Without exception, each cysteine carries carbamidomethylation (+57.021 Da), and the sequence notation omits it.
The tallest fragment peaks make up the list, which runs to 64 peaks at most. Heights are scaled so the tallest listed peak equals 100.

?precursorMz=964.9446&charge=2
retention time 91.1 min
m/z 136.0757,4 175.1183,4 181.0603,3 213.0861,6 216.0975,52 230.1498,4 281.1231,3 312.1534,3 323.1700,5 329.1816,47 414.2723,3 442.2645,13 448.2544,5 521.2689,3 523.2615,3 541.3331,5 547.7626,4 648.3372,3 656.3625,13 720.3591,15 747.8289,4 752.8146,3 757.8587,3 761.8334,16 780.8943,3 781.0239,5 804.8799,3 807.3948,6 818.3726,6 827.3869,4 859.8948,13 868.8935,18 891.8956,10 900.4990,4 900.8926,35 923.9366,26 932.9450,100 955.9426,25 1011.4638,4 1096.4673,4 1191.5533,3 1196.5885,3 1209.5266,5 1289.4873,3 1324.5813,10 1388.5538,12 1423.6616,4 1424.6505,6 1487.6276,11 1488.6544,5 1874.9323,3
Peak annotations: [(720.3591, "y6"), (1289.4873, "y11"), (1388.5538, "y12 +V"), (1487.6276, "y13 +V"), (216.0975, "b2 +SQ"), (329.1816, "b3 +L"), (442.2645, "b4 +I"), (541.3331, "b5 +V"), (807.3948, "b7 +VE(ca)"), (1209.5266, "b11"), (230.1498, "y2-CH4SO"), (656.3625, "y6-CH4SO"), (312.1534, "b3-NH3"), (414.2723, "a4"), (932.9450, "prec-CH4SO++"), (955.9426, "prec-H2O++")]
Candidates:
1. SQLIVVEEGSEPSELM(ox)K with a calcium ion in place of two protons (+37.947 Da); the site is not settled 0.40

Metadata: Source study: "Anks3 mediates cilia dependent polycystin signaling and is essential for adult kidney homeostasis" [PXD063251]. Biological source: Mus musculus. Digest: trypsin. The spectra were recorded on Q Exactive Plus.